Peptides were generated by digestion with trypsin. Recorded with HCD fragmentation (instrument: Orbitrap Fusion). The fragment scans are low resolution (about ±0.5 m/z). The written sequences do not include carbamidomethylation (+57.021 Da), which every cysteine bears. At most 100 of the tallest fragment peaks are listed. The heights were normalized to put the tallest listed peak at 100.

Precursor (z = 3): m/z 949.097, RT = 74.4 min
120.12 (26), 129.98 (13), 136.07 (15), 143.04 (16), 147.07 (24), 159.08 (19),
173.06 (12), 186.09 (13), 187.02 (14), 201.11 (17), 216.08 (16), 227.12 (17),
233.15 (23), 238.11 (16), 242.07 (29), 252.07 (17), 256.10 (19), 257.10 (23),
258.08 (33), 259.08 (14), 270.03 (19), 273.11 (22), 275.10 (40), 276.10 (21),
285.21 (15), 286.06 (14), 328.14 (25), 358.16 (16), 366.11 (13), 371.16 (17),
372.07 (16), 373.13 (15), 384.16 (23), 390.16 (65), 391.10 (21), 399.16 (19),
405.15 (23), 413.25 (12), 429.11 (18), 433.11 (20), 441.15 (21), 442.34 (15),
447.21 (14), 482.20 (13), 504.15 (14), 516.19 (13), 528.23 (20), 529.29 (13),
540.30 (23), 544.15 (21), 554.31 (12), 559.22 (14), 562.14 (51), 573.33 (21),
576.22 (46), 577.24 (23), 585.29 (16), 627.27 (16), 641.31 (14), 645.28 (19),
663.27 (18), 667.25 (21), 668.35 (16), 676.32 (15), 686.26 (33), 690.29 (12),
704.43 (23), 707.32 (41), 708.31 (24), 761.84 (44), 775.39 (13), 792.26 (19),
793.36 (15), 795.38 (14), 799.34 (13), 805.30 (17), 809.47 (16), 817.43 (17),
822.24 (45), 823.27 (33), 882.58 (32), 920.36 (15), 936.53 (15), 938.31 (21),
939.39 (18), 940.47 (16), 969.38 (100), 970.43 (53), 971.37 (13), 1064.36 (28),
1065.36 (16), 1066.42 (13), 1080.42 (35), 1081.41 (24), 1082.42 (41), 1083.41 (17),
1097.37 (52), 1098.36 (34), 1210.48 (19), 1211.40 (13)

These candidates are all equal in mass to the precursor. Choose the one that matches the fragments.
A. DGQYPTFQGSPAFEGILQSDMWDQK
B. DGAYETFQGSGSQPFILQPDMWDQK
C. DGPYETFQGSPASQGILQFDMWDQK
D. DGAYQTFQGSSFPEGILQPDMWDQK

Answer: C
Matching the b and y ions to the spectrum gives 11 for A, 10 for B, 17 for C and 8 for D.

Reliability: 0.99
Marked peaks:
imm(F): 120.12
imm(Y): 136.07
y1: 147.07
imm(W): 159.08
b2: 173.06
a3: 242.07
b3-H2O: 252.07
y2-H2O: 257.10
y2-NH3: 258.08
b3: 270.03
y2: 275.10
y3: 390.16
y3 iso1: 391.10
a4: 405.15
b4: 433.11
b5-H2O: 544.15
y4-NH3: 559.22
b5: 562.14
y4: 576.22
y4 iso1: 577.24
b6: 663.27
y5-NH3: 690.29
y5: 707.32
y5 iso1: 708.31
b15++: 761.84
b7-H2O: 792.26
y6-NH3: 805.30
y6: 822.24
y15++: 882.58
b8-H2O: 920.36
b8: 938.31
y7: 969.38
y7 iso1: 970.43
b10-H2O: 1064.36
y8-NH3: 1080.42
y8-NH3 iso1: 1081.41
b10: 1082.42
b10 iso1: 1083.41
y8: 1097.37
y8 iso1: 1098.36
y9: 1210.48
y9 iso1: 1211.40